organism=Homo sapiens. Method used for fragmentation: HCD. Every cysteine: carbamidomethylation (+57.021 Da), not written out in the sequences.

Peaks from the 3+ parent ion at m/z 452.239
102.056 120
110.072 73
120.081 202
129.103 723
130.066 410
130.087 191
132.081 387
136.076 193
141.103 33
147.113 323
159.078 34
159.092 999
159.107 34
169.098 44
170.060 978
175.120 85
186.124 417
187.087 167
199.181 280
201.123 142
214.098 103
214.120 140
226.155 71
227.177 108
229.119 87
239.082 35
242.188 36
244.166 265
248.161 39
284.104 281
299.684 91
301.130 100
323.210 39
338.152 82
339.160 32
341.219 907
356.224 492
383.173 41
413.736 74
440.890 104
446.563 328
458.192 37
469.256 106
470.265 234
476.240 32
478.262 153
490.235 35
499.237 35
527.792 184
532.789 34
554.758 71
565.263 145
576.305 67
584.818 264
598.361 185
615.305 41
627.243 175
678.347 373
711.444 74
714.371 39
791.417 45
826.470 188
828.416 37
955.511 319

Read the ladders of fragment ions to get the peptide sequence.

At charge 3+, a precursor m/z of 452.239 gives a neutral mass of 1353.695 Da.

Here is the y series, read from the C-terminus and starting from water plus a proton (19.018):
y1 147.113: +128.095 = K
y2 244.166: +97.053 = P
y3 341.219: +97.053 = P
y4 470.265: +129.046 = E
y5 598.361: +128.096 = K
y6 711.444: +113.083 = L/I
y7 826.470: +115.026 = D
y8 955.511: +129.041 = E
Gap from the last y ion to MH+: 399.19 = a gap of unknown composition

That gives [399.19]EDLKEPPK; these steps do not settle the rest. Mass does not tell L from I, so L stands for either.

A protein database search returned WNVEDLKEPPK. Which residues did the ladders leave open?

- WNV: calculated 399.191, observed 399.19
Whole peptide: calculated 1353.693 Da, measured 1353.695.

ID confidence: 99%
Explained peaks:
102.056  imm E
129.103  y1-H2O
130.087  y1-NH3
147.113  y1
159.092  imm W
186.124  int(NV-CO)
201.123  int(VE-CO)
214.120  int(NV)
226.155  y2-H2O
229.119  int(VE)
242.188  int(LK)
244.166  y2
284.104  b2-NH3
299.684  y5++
301.130  b2
323.210  y3-H2O
341.219  y3
356.224  y6++
383.173  b3-NH3
413.736  y7++
446.563  p-NH3+++
458.192  int(NVED)
469.256  y8-H2O++
470.265  y4
478.262  y8++
499.237  b8-NH3++
527.792  y9++
576.305  y10-NH3++
584.818  y10++
598.361  y5
627.243  b5-NH3
711.444  y6
826.470  y7
955.511  y8